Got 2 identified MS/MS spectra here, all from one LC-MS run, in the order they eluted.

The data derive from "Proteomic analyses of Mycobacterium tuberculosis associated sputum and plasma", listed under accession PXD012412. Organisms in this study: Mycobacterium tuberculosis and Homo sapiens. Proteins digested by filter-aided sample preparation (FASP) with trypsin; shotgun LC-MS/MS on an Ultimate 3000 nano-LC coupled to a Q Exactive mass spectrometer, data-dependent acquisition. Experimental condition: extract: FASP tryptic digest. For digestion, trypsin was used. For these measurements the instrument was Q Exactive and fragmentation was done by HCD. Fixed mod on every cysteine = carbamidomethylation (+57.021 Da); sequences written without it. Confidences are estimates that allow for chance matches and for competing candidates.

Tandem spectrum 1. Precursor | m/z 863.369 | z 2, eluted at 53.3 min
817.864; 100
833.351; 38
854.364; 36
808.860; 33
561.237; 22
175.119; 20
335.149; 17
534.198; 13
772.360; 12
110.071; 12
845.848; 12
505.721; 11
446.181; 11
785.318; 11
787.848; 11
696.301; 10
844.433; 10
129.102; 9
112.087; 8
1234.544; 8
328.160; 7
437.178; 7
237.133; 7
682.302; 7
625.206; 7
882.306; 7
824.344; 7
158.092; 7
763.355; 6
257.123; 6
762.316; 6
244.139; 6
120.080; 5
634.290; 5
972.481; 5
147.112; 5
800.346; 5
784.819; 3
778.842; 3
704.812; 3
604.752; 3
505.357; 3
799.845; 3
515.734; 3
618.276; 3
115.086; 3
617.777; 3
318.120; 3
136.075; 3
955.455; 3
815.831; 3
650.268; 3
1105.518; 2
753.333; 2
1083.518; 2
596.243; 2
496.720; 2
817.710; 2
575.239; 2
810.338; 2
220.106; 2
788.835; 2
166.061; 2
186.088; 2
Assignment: AAGGAVCEQPLGLECR with a calcium ion in place of two protons (+37.947 Da) (unlocalised) [highly likely]
Assignments:
- 112.087: immonium R-NH3
- 115.086: a2
- 158.092: y1-NH3
- 175.119: y1
- 186.088: internal AGG
- 257.123: b4
- 318.120: y2-NH3
- 328.160: b5
- 335.149: y2
- 446.181: y3-H2O
- 561.237: y9-H2O 2+
- 634.290: y5
- 844.433: y7
- 854.364: precursor-H2O 2+
- 882.306: b9
- 955.455: y8-NH3
- 972.481: y8

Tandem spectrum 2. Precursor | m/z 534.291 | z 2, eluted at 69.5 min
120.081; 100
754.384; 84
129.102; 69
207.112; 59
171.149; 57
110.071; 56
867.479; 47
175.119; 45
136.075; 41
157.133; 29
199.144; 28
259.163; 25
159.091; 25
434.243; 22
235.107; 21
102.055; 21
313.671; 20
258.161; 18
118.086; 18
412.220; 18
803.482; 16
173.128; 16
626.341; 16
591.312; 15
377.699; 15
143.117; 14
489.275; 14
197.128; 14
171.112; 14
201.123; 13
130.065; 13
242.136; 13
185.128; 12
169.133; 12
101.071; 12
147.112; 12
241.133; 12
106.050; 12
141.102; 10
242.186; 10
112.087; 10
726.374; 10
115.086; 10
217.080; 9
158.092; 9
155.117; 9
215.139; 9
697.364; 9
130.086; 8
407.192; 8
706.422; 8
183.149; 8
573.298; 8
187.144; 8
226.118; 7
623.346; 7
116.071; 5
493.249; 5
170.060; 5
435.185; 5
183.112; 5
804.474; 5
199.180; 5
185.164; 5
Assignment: SFIKDYPVV [highly likely]
Assignments:
- 118.086: y1
- 120.081: immonium F
- 136.075: immonium Y
- 199.144: y2-H2O
- 207.112: a2
- 235.107: b2
- 377.699: b6 2+
- 407.192: internal KDY
- 573.298: b5-H2O
- 591.312: b5
- 754.384: b6